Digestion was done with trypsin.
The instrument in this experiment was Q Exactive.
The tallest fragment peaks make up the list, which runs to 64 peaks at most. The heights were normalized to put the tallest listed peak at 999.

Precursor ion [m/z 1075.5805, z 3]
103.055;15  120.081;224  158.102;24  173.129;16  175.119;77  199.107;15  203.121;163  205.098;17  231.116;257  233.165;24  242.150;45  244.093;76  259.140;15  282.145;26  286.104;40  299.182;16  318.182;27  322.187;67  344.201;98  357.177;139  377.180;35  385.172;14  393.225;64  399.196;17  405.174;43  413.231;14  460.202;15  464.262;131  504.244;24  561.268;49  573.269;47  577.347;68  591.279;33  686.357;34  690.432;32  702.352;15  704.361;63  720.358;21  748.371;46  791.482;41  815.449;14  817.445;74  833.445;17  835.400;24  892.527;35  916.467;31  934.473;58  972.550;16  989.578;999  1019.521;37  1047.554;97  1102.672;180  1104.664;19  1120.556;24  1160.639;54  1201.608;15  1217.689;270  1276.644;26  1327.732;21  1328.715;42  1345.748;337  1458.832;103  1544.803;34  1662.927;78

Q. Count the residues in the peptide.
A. The peptide is 30 residues long.

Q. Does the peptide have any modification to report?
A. No, nothing to report.

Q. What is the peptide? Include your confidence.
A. MVLPSGYSVLLSDTVGFIQDLPTTLIAAFR (0.99)

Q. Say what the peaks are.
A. 989.578 -> y9 | 1345.748 -> y12 | 1217.689 -> y11 | 231.116 -> b2 | 120.081 -> imm. F | 1102.672 -> y10 | 203.121 -> a2 | 357.177 -> IQD internal | 464.262 -> y4 | 1458.832 -> y13 | 344.201 -> b3 | 1047.554 -> b10 | 1662.927 -> y15 | 175.119 -> y1 | 244.093 -> QD internal | 577.347 -> y5 | 322.187 -> y2 | 393.225 -> y3 | 934.473 -> b9 | 1160.639 -> b11 | 748.371 -> b7 | 242.150 -> IQ internal | 405.174 -> PSGY internal | 1328.715 -> y12-17 | 791.482 -> y7 | 892.527 -> y8 | 1544.803 -> b15-18 | 591.279 -> PSGYSV internal | 690.432 -> y6 | 916.467 -> b9-18 | 318.182 -> GFI internal | 504.244 -> FIQD internal | 835.400 -> b8 | 1327.732 -> y12-18 | 205.098 -> GF internal | 972.550 -> y9-17 | 199.107 -> PT internal

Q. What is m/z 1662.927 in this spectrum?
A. Peak at m/z 1662.927, assigned y15: the last 15 residues (GFIQDLPTTLIAAFR), charge 1+.